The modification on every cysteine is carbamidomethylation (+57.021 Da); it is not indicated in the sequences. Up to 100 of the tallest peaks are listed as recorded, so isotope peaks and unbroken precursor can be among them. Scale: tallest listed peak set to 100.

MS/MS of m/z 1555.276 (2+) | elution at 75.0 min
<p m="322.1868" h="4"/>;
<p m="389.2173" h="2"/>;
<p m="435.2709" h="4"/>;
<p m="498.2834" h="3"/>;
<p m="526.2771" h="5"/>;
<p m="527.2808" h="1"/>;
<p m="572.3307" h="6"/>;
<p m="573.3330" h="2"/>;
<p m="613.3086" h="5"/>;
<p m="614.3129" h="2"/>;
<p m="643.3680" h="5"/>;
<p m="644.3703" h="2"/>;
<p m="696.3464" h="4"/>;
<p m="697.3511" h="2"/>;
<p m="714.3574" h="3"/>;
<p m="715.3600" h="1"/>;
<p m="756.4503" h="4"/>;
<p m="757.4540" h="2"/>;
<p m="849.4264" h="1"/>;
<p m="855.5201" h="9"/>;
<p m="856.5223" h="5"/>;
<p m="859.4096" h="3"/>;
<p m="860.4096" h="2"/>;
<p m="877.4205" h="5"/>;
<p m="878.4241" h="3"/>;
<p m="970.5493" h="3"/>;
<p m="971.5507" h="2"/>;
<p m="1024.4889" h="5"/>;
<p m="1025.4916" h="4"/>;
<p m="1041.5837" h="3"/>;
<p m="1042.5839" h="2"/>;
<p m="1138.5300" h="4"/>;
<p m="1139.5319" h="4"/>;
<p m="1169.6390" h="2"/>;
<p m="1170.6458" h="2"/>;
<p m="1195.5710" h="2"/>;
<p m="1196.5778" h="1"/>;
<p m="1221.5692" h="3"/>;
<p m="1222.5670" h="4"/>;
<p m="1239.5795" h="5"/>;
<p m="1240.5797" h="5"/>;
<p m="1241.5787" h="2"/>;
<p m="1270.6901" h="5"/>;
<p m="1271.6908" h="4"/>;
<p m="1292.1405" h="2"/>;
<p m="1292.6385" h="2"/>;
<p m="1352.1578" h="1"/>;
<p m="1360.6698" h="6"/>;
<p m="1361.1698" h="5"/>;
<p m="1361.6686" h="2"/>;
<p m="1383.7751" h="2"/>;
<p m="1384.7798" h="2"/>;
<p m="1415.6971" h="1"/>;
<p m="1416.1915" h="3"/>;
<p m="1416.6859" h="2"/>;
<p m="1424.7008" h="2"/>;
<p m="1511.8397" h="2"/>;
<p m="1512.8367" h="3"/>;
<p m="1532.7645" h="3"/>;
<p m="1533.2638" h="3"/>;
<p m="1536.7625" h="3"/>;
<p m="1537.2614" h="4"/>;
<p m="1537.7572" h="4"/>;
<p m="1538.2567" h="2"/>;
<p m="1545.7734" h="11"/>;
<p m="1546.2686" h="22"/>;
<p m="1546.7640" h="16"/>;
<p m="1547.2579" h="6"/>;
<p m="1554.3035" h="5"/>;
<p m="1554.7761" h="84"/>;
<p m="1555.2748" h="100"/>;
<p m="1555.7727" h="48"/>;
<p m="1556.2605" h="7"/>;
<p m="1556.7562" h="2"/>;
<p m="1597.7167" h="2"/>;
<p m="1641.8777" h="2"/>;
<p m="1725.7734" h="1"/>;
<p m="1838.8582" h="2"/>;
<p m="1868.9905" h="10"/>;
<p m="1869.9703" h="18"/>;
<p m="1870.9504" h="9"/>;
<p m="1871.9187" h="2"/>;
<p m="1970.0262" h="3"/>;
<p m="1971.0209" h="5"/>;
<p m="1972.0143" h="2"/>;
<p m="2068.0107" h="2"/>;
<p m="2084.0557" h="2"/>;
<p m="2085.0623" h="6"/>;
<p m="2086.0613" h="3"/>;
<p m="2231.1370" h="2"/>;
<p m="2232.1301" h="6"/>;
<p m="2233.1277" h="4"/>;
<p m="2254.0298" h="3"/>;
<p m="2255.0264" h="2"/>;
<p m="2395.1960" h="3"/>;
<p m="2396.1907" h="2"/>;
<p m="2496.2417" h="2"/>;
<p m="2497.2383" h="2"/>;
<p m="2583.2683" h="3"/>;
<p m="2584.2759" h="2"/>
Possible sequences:
- LFQHSTYFNTPMEQ[Deamidated]ITQADVLAHLFR via the M+1 peak: 0.90
Molecular formula: C142H210N36O41S; Theoretical neutral mass: 3107.5175 Da; Share of listed intensity explained: 89%; From protein: Uncharacterized protein (PSYICH_LOCUS1754, A0A9P0CJC7); Species: Psylliodes chrysocephalus; Precursor neutral mass: 3108.537 Da (M+1 peak)
Assignments: 322.1868 y_2, 389.2173 b_3, 435.2709 y_3, 498.2834 a_4, 526.2771 b_4, 527.2808 b_4 iso1, 572.3307 y_4, 573.3330 y_4 iso1, 613.3086 b_5, 614.3129 b_5 iso1, 643.3680 y_5, 644.3703 y_5 iso1, 696.3464 b_6-H2O, 697.3511 b_6-H2O iso1, 714.3574 b_6, 715.3600 b_6 iso1, 756.4503 y_6, 757.4540 y_6 iso1, 849.4264 a_7, 855.5201 y_7, 856.5223 y_7 iso1, 859.4096 b_7-H2O, 860.4096 b_7-H2O iso1, 877.4205 b_7, 878.4241 b_7 iso1, 970.5493 y_8, 971.5507 y_8 iso1, 1024.4889 b_8, 1025.4916 b_8 iso1, 1041.5837 y_9, 1042.5839 y_9 iso1, 1138.5300 b_9, 1139.5319 b_9 iso1, 1169.6390 y_10, 1170.6458 y_10 iso1, 1221.5692 b_10-H2O, 1222.5670 b_10-NH3, 1239.5795 b_10, 1240.5797 b_10 iso1, 1241.5787 b_10 iso2, 1270.6901 y_11, 1271.6908 y_11 iso1, 1292.1405 y_22++, 1292.6385 y_22++ iso1, 1360.6698 y_23++, 1361.1698 y_23++ iso1, 1361.6686 y_23++ iso2, 1383.7751 y_12, 1384.7798 y_12 iso1, 1415.6971 y_24-H2O++, 1416.1915 y_24-H2O++ iso1, 1416.6859 y_24-H2O++ iso2, 1424.7008 y_24++, 1512.8367 y_13, 1545.7734 parent-H2O++, 1546.2686 parent-H2O++ iso1, 1546.7640 parent-H2O++ iso2, 1547.2579 parent-H2O++ iso3, 1554.7761 parent++, 1555.2748 parent++ iso1, 1555.7727 parent++ iso2, 1641.8777 y_14, 1725.7734 b_14, 1838.8582 b_15, 1869.9703 y_16, 1971.0209 y_17, 1972.0143 y_17 iso1, 2068.0107 y_18-NH3, 2085.0623 y_18, 2086.0613 y_18 iso1, 2232.1301 y_19, 2233.1277 y_19 iso1, 2254.0298 b_19, 2255.0264 b_19 iso1, 2395.1960 y_20, 2396.1907 y_20 iso1, 2496.2417 y_21, 2497.2383 y_21 iso1, 2583.2683 y_22, 2584.2759 y_22 iso1

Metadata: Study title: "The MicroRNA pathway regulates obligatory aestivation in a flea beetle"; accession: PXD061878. In terms of species, the sample is from Psylliodes chrysocephalus. Sample details: material: whole body, adult females (pool of 4). Protease for the digest: trypsin. Instrument: Q Exactive; fragmentation: HCD.